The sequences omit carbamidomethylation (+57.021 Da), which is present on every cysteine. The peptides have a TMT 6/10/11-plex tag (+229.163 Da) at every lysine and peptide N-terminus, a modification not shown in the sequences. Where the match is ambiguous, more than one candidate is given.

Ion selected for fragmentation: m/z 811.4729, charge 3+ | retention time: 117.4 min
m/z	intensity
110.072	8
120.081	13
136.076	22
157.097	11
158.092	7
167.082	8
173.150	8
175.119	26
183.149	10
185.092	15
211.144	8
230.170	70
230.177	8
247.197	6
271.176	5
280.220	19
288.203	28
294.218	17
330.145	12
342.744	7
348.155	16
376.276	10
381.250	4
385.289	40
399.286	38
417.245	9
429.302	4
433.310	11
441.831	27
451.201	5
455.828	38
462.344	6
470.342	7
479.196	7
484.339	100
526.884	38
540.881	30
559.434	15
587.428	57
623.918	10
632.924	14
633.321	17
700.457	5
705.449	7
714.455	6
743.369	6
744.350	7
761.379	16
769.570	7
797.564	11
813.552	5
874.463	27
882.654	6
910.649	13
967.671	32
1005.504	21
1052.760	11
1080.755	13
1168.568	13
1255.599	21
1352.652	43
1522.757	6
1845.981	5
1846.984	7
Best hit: KPLLGLPSYMLQSEELR
Confidence: secure
Other possibilities: none
Formula: C105[13C]8H188N24[15N]2O30S
Calculated mass: 2431.3914 Da
Precursor error: +2.2 ppm
Bonds covered: 15 of 16
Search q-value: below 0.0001
Observed mass: 2431.397 Da
Explained peaks:
110.072	8	?
120.081	13	?
136.076	22	Y immonium
157.097	11	internal PS-CO
158.092	7	y1-NH3
167.082	8	internal PS-H2O
173.150	8	?
175.119	26	y1
183.149	10	internal PL-CO
185.092	15	internal PS
211.144	8	internal PL
230.170	70	whole tag
230.177	8	?
247.197	6	?
271.176	5	y2-NH3
280.220	19	?
288.203	28	y2
294.218	17	b1^2
330.145	12	internal PSY-H2O
342.744	7	b2^2
348.155	16	internal PSY
376.276	10	?
381.250	4	internal PLLG
385.289	40	?
399.286	38	b3^2
417.245	9	y3
429.302	4	?
433.310	11	?
441.831	27	?
451.201	5	?
455.828	38	b4^2
462.344	6	?
470.342	7	?
479.196	7	internal PSYM
484.339	100	b5^2
526.884	38	?
540.881	30	b6^2
559.434	15	a1
587.428	57	b1
623.918	10	b8-H2O^2
632.924	14	b8^2
633.321	17	y5
700.457	5	?
705.449	7	b9-H2O^2
714.455	6	b9^2
743.369	6	y6-H2O
744.350	7	y6-NH3
761.379	16	y6
769.570	7	a3
797.564	11	b3
813.552	5	?
874.463	27	y7
882.654	6	a4
910.649	13	b4
967.671	32	b5
1005.504	21	y8
1052.760	11	a6
1080.755	13	b6
1168.568	13	y9
1255.599	21	y10
1352.652	43	y11
1522.757	6	y13
1845.981	5	y16
1846.984	7	y16 isotope

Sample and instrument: Source organism: Homo sapiens. Conditions of this sample: run type: fraction series; material: cells; fraction: 7. enzyme=trypsin. Instrument: Q Exactive HF; fragmentation: HCD.